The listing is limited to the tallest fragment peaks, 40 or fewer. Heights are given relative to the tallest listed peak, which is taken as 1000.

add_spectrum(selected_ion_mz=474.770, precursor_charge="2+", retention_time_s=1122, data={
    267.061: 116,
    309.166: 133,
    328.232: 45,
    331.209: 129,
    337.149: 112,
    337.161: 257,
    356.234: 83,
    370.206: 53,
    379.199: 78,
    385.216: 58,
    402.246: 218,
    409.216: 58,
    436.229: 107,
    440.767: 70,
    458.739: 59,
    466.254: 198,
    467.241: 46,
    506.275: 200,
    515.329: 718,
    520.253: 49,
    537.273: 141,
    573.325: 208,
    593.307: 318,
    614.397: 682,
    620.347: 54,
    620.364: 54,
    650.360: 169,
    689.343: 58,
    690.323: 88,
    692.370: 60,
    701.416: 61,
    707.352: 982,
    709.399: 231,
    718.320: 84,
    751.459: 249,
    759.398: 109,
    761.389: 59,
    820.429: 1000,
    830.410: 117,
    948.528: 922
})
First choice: KLNSSLMR, 99%
Molecular formula: C39H73N13O12S; Calculated monoisotopic mass: 947.5222 Da; Intensity explained: 47%; Bond coverage: 4 of 7; Species: Caulobacter vibrioides; Precursor neutral mass: 947.525 Da
Assignments: 820.43 -> y7; 707.35 -> y6; 948.53 -> p; 593.31 -> y5; 506.28 -> y4; 466.25 -> p-NH3++; 690.32 -> y6-NH3; 356.23 -> b3; 379.20 -> b7-NH3++; 689.34 -> y6-H2O; 328.23 -> a3

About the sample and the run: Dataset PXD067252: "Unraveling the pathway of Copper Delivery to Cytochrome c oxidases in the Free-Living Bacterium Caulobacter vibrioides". The sample comes from Caulobacter vibrioides NA1000. Sample details: strain: NA1000; material: whole cells. Digested with trypsin. The mass spectrometer was timsTOF Pro.